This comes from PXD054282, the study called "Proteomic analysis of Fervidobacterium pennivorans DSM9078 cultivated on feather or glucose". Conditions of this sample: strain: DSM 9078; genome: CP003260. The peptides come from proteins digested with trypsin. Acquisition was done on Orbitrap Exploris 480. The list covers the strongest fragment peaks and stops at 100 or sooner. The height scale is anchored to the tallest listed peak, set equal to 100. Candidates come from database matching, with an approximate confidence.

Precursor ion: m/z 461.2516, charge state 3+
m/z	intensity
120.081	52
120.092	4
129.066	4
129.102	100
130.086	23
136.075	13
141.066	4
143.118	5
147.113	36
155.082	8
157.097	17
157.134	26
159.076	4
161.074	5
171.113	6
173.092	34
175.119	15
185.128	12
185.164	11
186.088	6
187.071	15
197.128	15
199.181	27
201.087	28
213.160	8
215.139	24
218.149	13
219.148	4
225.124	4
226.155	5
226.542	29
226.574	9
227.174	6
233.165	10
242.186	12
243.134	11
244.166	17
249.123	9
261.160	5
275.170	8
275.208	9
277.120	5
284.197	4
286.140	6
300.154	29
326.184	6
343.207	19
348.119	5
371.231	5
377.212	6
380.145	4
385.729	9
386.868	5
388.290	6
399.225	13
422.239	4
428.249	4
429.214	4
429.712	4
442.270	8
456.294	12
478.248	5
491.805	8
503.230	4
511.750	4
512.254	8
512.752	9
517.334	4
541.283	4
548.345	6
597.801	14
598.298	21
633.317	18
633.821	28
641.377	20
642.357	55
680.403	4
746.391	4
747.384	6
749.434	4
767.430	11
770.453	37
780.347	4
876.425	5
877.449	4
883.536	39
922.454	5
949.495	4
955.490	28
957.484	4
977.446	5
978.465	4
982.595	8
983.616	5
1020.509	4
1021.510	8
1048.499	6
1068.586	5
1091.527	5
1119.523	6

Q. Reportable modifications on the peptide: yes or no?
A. No, none.

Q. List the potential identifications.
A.
- AEIIGMSYEIKK [0.99]

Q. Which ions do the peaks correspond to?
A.
129.102 → y1-H2O
130.086 → y1-NH3
136.075 → imm. Y
147.113 → y1
173.092 → a2
201.087 → b2
275.208 → y2
388.290 → y3
478.248 → y8++
517.334 → y4
680.403 → y5
767.430 → y6
955.490 → y8